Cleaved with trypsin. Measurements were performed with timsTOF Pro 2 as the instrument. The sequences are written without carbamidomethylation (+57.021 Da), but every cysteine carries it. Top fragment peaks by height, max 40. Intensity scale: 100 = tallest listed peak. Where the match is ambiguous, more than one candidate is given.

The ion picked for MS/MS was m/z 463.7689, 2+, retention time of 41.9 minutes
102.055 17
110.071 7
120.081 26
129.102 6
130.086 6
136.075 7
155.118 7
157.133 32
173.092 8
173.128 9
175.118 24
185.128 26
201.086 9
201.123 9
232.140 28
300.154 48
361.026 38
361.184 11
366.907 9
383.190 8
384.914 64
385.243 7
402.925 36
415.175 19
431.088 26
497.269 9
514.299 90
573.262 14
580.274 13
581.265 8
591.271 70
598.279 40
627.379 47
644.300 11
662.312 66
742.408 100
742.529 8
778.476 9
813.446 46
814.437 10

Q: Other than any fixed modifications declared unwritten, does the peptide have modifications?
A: No, there is none to report.

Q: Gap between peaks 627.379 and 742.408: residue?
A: Gap 115.029: aspartate (D), residue mass 115.027.

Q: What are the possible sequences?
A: IADIPLER (99%)

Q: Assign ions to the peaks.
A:
ion	m/z
y_1+	175.12
y_4+	514.30
y_5+	627.38
y_6+	742.41
y_7+	813.45
b_2+	185.13
b_3+	300.15
y_4-NH3+	497.27
a_2+	157.13
E immonium	102.06

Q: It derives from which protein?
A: Uncharacterized protein (GSPATT00017485001, A0DJC4), residues 166 to 173 (other genes whose proteins hold it: 2).

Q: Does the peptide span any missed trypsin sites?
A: No, none.

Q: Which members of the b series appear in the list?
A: b2 and b3.